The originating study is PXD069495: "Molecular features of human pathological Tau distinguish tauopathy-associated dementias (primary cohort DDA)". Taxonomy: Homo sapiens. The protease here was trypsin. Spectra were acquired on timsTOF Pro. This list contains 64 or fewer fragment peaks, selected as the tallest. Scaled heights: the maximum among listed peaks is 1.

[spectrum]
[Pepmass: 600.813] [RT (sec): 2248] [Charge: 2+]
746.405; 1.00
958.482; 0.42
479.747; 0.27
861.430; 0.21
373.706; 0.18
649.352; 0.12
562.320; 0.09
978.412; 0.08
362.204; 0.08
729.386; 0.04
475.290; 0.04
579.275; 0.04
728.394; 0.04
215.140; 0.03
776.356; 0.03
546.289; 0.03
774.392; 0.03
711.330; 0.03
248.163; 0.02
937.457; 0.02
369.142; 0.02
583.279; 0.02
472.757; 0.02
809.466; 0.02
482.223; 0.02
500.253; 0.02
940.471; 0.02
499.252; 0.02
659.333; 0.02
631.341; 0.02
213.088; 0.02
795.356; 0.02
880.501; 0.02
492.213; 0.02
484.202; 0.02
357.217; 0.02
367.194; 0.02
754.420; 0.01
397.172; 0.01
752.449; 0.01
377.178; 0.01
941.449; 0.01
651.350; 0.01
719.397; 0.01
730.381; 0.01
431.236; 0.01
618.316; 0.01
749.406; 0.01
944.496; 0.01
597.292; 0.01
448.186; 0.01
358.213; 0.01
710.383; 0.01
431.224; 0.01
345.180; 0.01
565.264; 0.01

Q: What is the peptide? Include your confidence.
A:
1. EIPDPSSINTK - 99%

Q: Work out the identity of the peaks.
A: 746.405 y(7); 958.482 y(9); 479.747 y(9)++; 861.430 y(8); 373.706 y(7)++; 649.352 y(6); 562.320 y(5); 362.204 y(3); 729.386 y(7)-NH3; 475.290 y(4); 728.394 y(7)-H2O; 215.140 a(2); 248.163 y(2); 940.471 y(9)-H2O; 499.252 int PSSIN; 631.341 y(6)-H2O; 213.088 int PD; 484.202 int PDPSS; 397.172 int PDPS; 941.449 y(9)-NH3; 597.292 int PDPSSI; 431.224 y(8)++; 345.180 y(3)-NH3

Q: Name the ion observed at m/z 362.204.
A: m/z 362.204 is y(3): the last 3 residues (NTK), charge 1+.

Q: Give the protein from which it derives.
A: Plasma membrane calcium-transporting ATPase 2 (ATP2B2, Q01814), residues 523 to 533.